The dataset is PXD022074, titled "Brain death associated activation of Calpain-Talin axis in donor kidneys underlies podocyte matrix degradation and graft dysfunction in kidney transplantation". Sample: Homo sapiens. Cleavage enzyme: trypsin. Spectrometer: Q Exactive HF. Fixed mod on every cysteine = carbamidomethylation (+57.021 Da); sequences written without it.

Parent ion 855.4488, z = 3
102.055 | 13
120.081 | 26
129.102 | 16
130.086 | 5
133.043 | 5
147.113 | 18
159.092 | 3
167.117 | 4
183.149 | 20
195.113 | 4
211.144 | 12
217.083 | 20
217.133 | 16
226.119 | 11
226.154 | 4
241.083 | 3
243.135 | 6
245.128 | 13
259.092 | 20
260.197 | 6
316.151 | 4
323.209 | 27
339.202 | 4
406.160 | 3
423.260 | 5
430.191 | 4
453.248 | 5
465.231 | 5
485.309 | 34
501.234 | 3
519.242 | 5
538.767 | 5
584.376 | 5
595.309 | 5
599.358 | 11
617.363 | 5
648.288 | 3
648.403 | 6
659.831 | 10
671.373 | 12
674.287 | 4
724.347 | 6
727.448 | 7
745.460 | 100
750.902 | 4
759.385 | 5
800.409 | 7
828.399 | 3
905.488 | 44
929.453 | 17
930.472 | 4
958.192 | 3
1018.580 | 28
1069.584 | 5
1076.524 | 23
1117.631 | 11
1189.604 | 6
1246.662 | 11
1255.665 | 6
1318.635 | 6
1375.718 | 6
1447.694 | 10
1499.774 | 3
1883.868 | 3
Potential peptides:
1) TDVNKIEEFLEEVLCPPKYLK 0.99
Calculated monoisotopic mass: 2563.3244 Da
Error: +0.1 ppm
Bonds covered: 17 of 20
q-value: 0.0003
Protein match: Chloride intracellular channel protein 4 (CLIC4, Q9Y696)
Protein positions: 86-106
Taxon: Homo sapiens
Precursor neutral mass: 2563.325 Da
Order not fixed by the main ion series: T1-D2, K5-I6, P17-K18
Fragment annotation:
102.055 | 13 "imm. E"
120.081 | 26 "imm. F"
129.102 | 16 "y1-H2O"
130.086 | 5 "y1-NH3"
133.043 | 5 "imm. C(cam)"
147.113 | 18 "y1"
159.092 | 3 "n/a"
167.117 | 4 "int. PP-CO"
183.149 | 20 "n/a"
195.113 | 4 "int. PP"
211.144 | 12 "n/a"
217.083 | 20 "b2"
217.133 | 16 "n/a"
226.119 | 11 "n/a"
226.154 | 4 "int. PK"
241.083 | 3 "int. EE-H2O"
243.135 | 6 "int. IE"
245.128 | 13 "n/a"
259.092 | 20 "int. EE"
260.197 | 6 "y2"
316.151 | 4 "b3"
323.209 | 27 "int. PPK"
339.202 | 4 "n/a"
406.160 | 3 "int. EEF"
423.260 | 5 "y3"
430.191 | 4 "b4"
453.248 | 5 "y7^2"
465.231 | 5 "b8^2"
485.309 | 34 "n/a"
501.234 | 3 "n/a"
519.242 | 5 "int. IEEF"
538.767 | 5 "b9^2"
584.376 | 5 "n/a"
595.309 | 5 "b10^2"
599.358 | 11 "int. PPKYL"
617.363 | 5 "n/a"
648.288 | 3 "n/a"
648.403 | 6 "y5"
659.831 | 10 "b11^2"
671.373 | 12 "b6"
674.287 | 4 "n/a"
724.347 | 6 "b12^2"
727.448 | 7 "n/a"
745.460 | 100 "y6"
750.902 | 4 "n/a"
759.385 | 5 "n/a"
800.409 | 7 "b7"
828.399 | 3 "n/a"
905.488 | 44 "y7"
929.453 | 17 "b8"
930.472 | 4 "n/a"
958.192 | 3 "n/a"
1018.580 | 28 "y8"
1069.584 | 5 "n/a"
1076.524 | 23 "b9"
1117.631 | 11 "y9"
1189.604 | 6 "b10"
1246.662 | 11 "y10"
1255.665 | 6 "n/a"
1318.635 | 6 "b11"
1375.718 | 6 "y11"
1447.694 | 10 "b12"
1499.774 | 3 "n/a"
1883.868 | 3 "n/a"